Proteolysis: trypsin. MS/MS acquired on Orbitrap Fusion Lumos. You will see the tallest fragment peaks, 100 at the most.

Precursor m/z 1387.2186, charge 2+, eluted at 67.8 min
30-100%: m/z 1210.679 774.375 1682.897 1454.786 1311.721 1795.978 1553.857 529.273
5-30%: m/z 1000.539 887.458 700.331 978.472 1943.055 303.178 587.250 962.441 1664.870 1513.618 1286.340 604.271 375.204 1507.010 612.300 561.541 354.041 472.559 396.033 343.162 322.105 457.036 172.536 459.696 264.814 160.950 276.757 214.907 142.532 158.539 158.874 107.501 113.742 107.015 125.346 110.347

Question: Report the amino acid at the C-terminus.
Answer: Arginine (R)

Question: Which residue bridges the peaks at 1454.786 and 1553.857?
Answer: The distance between the peaks is 99.071, which fits the residue mass of valine (V), 99.068.

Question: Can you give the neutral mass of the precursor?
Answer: Taking the proton mass 1.00728 off the m/z and then multiplying by 2 gives 2772.423 Da.

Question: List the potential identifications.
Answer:
  NFLDNLNFIEVE(me)TPILIGSTPEGAR (90%)

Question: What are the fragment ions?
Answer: 303.178 (y3 +GAR) | 529.273 (y5 +PE) | 774.375 (y8 +GST) | 887.458 (y9 +I) | 1000.539 (y10 +L) | 1210.679 (y12 +PI) | 1311.721 (y13 +T) | 1454.786 (y14 +E(me)) | 1553.857 (y15 +V) | 1682.897 (y16 +E) | 1795.978 (y17 +I) | 1943.055 (y18 +F) | 375.204 (b3 +NFL) | 604.271 (b5 +DN) | 978.472 (b8 +LNF) | 587.250 (b5-17) | 700.331 (b6-17) | 343.162 (int(LDN))